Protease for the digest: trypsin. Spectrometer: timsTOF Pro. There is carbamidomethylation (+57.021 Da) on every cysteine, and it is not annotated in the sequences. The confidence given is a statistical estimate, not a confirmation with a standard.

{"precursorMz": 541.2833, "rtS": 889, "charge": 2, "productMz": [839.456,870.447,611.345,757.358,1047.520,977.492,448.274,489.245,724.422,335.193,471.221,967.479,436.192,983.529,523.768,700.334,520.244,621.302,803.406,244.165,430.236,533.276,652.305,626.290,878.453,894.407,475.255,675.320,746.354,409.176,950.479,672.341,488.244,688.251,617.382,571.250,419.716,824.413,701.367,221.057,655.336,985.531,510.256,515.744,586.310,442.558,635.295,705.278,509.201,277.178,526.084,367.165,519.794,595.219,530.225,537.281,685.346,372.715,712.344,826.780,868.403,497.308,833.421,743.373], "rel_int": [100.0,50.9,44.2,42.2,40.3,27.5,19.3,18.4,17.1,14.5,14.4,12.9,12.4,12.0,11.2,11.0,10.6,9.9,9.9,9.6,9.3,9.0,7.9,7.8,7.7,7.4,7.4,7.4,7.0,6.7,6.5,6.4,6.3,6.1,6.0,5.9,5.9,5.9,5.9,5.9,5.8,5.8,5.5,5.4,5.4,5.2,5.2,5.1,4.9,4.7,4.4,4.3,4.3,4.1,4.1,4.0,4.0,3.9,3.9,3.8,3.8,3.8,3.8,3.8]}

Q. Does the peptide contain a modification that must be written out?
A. No, none.

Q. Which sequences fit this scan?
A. NQDLYLSTK
Assignment confidence: confident, 99%

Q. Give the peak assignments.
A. {"y3": 335.193, "y4": 448.274, "b4": 471.221, "y8-H2O++": 475.255, "internal QDLY": 520.244, "y5": 611.345, "y6": 724.422, "y7": 839.456, "y8-NH3": 950.479}

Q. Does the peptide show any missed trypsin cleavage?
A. Missed sites: 0.

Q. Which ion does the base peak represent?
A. m/z 839.456 represents y7, namely the last 7 residues (DLYLSTK), charge 1+.

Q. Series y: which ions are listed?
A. y3, y4, y5, y6 and y7.

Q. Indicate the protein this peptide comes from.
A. Isocitrate dehydrogenase [NADP] (AM587_10009468, A0A0W8E0M7), residues 222 to 230 (other genes whose proteins hold it: 1).